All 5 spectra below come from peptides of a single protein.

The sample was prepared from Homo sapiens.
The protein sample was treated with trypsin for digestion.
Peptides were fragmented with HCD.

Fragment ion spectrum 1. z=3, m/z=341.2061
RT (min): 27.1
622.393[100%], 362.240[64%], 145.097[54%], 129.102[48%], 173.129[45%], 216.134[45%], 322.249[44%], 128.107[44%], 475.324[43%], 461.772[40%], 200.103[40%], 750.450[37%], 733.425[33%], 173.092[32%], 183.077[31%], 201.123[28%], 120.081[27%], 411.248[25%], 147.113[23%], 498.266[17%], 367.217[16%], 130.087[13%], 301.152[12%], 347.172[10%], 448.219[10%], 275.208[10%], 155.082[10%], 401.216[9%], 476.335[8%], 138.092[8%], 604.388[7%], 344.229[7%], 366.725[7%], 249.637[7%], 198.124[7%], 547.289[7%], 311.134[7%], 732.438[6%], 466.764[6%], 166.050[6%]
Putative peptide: VTAQFISKK (0.99)
Fragment assignments:
147.11,y1
275.21,y2
362.24,y3
475.32,y4
622.39,y5
750.45,y6
411.25,y7^2+
461.77,y8^2+
201.12,b2
547.29,b5
129.10,y1-H2O
130.09,y1-NH3
344.23,y3-H2O
604.39,y5-H2O
732.44,y6-H2O
733.43,y6-NH3
366.73,y6-H2O^2+
367.22,y6-NH3^2+
173.13,a2
145.10,int TA-CO
155.08,int TA-H2O
173.09,int TA
198.12,int SK-H2O
200.10,int AQ
216.13,int SK
301.15,int TAQ
347.17,int AQF
448.22,int TAQF
120.08,imm. F

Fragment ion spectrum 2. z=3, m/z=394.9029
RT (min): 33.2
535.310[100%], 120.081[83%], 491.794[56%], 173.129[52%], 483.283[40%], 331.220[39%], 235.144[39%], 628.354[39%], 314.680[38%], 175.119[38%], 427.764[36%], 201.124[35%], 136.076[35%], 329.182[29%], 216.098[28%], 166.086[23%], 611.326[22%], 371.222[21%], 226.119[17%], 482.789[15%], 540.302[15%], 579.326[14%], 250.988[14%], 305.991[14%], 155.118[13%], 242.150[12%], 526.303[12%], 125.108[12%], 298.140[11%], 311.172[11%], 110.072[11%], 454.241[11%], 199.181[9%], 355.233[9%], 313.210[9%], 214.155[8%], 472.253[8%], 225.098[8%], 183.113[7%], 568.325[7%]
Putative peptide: LSQLLPAERR (0.99)
Fragment assignments:
175.12,y1
331.22,y2
628.35,y5
314.68,y5^2+
371.22,y6^2+
427.76,y7^2+
491.79,y8^2+
535.31,y9^2+
201.12,b2
329.18,b3
313.21,y2-H2O
611.33,y5-NH3
482.79,y8-H2O^2+
483.28,y8-NH3^2+
526.30,y9-H2O^2+
183.11,b2-H2O
311.17,b3-H2O
173.13,a2
214.16,int QL-CO
216.10,int SQ
242.15,int QL
298.14,int PAE
355.23,int QLL
454.24,int PAER

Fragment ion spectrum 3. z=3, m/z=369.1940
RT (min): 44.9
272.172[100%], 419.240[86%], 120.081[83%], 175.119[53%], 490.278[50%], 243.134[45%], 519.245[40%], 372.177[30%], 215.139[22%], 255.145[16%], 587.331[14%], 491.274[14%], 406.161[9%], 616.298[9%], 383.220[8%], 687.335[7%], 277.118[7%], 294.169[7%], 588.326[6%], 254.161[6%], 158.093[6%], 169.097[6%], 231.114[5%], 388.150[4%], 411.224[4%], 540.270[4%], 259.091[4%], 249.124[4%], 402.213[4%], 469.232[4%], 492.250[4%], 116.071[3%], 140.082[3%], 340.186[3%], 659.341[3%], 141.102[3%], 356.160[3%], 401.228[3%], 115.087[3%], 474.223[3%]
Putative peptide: LEEFPAFPR (0.99)
Fragment assignments:
175.12,y1
272.17,y2
419.24,y3
490.28,y4
587.33,y5
294.17,y5^2+
243.13,b2
372.18,b3
519.25,b4
616.30,b5
687.34,b6
158.09,y1-NH3
254.16,y2-H2O
255.15,y2-NH3
401.23,y3-H2O
402.21,y3-NH3
215.14,a2
659.34,a6
141.10,int PA-CO
169.10,int PA
249.12,int EF-CO
259.09,int EE
277.12,int EF
388.15,int EEF-H2O
406.16,int EEF
120.08,imm. F

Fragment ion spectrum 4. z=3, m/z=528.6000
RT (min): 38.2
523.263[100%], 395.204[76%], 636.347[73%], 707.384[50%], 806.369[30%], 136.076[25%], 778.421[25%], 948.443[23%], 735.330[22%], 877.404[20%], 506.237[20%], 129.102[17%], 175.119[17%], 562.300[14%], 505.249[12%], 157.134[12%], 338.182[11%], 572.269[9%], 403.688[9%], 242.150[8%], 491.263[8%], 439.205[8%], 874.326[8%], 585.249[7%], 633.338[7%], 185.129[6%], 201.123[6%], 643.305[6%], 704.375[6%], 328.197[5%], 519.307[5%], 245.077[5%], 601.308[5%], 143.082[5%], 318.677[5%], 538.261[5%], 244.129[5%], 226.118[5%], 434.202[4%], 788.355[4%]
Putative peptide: DEKAGAYAAALQGYR (0.99)
Fragment assignments:
175.12,y1
338.18,y2
395.20,y3
523.26,y4
636.35,y5
318.68,y5^2+
707.38,y6
778.42,y7
245.08,b2
572.27,b6
735.33,b7
806.37,b8
403.69,b8^2+
877.40,b9
439.21,b9^2+
948.44,b10
505.25,y4-H2O
506.24,y4-NH3
788.36,b8-H2O
143.08,int AA
157.13,int AL-CO
185.13,int AL
242.15,int LQ
328.20,int KAGA
136.08,imm. Y

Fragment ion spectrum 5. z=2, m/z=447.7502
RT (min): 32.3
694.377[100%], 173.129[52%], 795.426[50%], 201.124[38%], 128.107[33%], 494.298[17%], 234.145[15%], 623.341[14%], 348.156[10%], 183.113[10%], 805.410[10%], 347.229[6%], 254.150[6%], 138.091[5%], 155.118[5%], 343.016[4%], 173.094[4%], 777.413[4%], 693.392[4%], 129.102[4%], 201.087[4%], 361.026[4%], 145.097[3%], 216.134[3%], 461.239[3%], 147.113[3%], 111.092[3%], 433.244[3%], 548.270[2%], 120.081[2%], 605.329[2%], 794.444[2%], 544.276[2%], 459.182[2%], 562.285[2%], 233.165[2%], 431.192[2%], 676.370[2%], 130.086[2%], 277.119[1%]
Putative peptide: VTAQ(+0.98)FISK (0.99)
Fragment assignments:
147.11,y1
234.15,y2
347.23,y3
494.30,y4
623.34,y5
694.38,y6
795.43,y7
201.12,b2
548.27,b5
129.10,y1-H2O
130.09,y1-NH3
216.13,y2-H2O
605.33,y5-H2O
676.37,y6-H2O
777.41,y7-H2O
183.11,b2-H2O
254.15,b3-H2O
173.13,a2
145.10,int TA-CO
173.09,int TA
201.09,int AQ(+0.98)
277.12,int Q(+0.98)F
348.16,int AQ(+0.98)F
461.24,int AQ(+0.98)FI
120.08,imm. F

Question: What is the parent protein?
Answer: Sorting nexin-15 (SNX15, Q9NRS6).

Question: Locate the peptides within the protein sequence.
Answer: VTAQFISK (30-37), VTAQFISKK (30-38), LEEFPAFPR (73-81), LSQLLPAERR (156-165), DEKAGAYAAALQGYR (282-296).

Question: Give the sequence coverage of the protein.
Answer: The peptides cover 43 of the 342 residues, i.e. 13%.